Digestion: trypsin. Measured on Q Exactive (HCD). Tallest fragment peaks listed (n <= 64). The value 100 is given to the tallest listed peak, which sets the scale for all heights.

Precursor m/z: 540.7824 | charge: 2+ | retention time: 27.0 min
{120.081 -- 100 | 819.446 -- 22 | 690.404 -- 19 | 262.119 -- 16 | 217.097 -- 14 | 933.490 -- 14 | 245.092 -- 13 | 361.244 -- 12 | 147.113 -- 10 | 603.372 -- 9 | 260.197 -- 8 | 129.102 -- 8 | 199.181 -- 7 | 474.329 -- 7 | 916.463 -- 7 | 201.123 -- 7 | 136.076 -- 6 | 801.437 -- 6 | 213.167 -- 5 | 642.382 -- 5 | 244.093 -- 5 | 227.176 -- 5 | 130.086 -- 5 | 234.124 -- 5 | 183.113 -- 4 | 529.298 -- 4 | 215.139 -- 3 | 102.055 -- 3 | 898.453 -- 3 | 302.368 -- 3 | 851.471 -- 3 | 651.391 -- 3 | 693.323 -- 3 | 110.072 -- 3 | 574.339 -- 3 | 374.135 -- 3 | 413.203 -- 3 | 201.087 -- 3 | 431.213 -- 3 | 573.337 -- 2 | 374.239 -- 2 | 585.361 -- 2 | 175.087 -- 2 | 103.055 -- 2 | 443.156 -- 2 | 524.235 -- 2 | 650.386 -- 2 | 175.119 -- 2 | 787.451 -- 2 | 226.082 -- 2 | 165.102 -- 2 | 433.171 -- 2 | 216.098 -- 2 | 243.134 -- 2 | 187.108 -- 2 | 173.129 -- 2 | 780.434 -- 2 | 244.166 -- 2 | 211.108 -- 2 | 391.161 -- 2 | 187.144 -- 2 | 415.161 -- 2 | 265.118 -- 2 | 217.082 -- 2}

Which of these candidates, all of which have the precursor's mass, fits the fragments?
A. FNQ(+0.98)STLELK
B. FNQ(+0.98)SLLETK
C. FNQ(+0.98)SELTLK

Option C.

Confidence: near certain
Assigned peaks:
* 147.113 = y1
* 260.197 = y2
* 361.244 = y3
* 474.329 = y4
* 603.372 = y5
* 690.404 = y6
* 819.446 = y7
* 933.490 = y8
* 262.119 = b2
* 391.161 = b3
* 129.102 = y1-18
* 130.086 = y1-17
* 585.361 = y5-18
* 801.437 = y7-18
* 916.463 = y8-17
* 245.092 = b2-17
* 374.135 = b3-17
* 234.124 = a2
* 187.144 = internal LT-28
* 215.139 = internal LT
* 216.098 = internal NQ(+0.98)-28
* 217.082 = internal Q(+0.98)S
* 243.134 = internal EL
* 244.093 = internal NQ(+0.98)
* 431.213 = internal SELT
* 102.055 = imm E
* 120.081 = imm F